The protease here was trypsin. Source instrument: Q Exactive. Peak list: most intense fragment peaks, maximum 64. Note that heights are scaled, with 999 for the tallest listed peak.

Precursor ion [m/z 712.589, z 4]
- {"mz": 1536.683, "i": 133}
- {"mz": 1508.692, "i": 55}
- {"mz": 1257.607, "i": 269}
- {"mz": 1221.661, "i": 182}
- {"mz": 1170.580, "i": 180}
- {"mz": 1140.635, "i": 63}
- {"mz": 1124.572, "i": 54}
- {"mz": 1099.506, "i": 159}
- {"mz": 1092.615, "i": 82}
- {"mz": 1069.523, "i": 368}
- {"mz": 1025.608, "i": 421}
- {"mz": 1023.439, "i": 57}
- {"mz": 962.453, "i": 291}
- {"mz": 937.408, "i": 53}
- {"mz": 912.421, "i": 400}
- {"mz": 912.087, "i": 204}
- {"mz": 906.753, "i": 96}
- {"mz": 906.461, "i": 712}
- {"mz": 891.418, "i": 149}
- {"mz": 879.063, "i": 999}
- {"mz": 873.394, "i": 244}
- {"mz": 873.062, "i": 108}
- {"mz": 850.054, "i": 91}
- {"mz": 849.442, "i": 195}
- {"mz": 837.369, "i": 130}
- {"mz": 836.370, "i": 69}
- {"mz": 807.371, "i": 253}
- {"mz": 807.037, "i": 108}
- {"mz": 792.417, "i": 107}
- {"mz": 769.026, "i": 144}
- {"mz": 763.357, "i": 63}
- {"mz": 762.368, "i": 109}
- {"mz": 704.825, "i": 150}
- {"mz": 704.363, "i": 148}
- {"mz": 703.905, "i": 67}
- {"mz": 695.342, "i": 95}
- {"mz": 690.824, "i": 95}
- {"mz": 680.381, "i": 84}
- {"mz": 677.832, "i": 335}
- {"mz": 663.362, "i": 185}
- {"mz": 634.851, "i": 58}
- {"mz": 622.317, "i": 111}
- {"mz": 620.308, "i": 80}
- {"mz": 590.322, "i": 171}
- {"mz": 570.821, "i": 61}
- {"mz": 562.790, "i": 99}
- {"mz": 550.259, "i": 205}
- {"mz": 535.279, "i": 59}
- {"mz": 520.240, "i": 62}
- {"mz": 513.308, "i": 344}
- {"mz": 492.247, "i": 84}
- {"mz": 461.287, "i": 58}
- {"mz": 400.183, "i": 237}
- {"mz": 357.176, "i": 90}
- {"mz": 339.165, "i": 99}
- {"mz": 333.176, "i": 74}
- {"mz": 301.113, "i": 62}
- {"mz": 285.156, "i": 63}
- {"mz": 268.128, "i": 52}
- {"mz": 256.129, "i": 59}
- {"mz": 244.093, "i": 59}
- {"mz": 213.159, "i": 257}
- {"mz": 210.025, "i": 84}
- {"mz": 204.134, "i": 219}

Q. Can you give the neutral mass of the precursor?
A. First m/z − 1.00728, then × 4: 2846.327 Da.

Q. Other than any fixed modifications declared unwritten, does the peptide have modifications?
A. Yes; carbamidomethylation on C11.

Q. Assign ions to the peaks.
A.
  461.287 y4
  590.322 y5 +E
  762.368 y7 +GD
  891.418 y8 +E
  962.453 y9 +A
  1099.506 y10 +H
  550.259 y10^2+
  769.026 y20^3+
  807.037 y21^3+ +N
  850.054 y22^3+ +E
  879.063 y23^3+ +S
  912.087 y24^3+ +V
  213.159 b2 +IV
  1124.572 b10
  562.790 b10^2+
  873.394 y8-H2O
  622.317 b6-H2O
  807.371 y21^3+ M+1
  912.421 y24^3+ M+1

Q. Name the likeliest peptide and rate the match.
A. IVSENPQREAC[+57.0215]SYTIHAEGDERGTK
Conf.: near certain

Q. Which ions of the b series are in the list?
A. b2 and b10.

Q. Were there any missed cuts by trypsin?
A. Missed sites: 2, after R8 and R22.

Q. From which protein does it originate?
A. Malonate--CoA ligase ACSF3, mitochondrial (ACSF3, Q4G176, Homo sapiens), residues 389 to 413.

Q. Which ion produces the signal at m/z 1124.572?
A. That peak, m/z 1124.572, is b10: the first 10 residues (IVSENPQREA), charge 1+.